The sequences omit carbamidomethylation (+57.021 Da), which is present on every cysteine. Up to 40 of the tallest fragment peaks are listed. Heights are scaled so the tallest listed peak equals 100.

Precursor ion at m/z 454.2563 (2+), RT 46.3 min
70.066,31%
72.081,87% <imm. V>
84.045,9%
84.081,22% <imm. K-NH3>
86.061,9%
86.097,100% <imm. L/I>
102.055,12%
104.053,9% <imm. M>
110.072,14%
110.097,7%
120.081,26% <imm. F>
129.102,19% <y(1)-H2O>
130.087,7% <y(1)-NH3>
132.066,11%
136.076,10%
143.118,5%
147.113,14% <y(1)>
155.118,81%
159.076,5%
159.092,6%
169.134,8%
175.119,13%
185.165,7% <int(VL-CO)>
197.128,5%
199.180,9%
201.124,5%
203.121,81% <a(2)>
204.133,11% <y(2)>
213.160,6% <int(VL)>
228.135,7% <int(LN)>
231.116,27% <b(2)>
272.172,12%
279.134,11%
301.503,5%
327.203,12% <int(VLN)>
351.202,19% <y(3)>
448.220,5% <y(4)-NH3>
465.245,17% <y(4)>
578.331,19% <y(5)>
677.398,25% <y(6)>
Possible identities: {"VMVLNFGK": "secure"}
Modifications: none; Chemical formula: C42H70N10O10S; Monoisotopic mass: 906.4997 Da; Precursor error: -1.8 ppm; Intensity explained: 66%; Measured neutral mass: 906.498 Da; Stretches of unproven order: V1-M2

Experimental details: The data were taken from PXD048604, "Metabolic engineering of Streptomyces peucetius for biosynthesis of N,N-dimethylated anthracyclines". The sample was prepared from Streptomyces peucetius subsp. caesius. Cleavage enzyme: trypsin. The mass spectrometer used was Q Exactive HF, with HCD as the fragmentation method.